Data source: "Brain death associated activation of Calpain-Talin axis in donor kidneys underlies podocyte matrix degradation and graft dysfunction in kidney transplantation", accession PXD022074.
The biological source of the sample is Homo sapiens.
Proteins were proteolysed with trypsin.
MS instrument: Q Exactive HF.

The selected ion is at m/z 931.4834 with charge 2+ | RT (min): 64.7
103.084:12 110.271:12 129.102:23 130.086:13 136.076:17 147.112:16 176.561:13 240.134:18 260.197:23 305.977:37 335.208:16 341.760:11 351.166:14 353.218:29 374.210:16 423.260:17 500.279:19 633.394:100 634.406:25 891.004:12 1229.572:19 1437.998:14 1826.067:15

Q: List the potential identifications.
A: [Gln->pyro-Glu]-QKLFQEDDEIPLYLK - near certain, 99%

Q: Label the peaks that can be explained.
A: 147.112 y1, 260.197 y2, 423.260 y3, 633.394 y5, 240.134 b2, 353.218 b3, 500.279 b4, 1229.572 b10, 129.102 y1-18, 130.086 y1-17, 335.208 b3-18, 374.210 PLY internal, 136.076 imm. Y

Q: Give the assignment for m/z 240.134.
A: m/z 240.134 = b2; the first 2 residues (QK), charge 1+.

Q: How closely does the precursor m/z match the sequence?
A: Expected m/z 931.4827; deviation +0.7 ppm.

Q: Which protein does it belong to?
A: Cytochrome c oxidase subunit 7A2, mitochondrial (COX7A2, P14406), residues 32 to 46.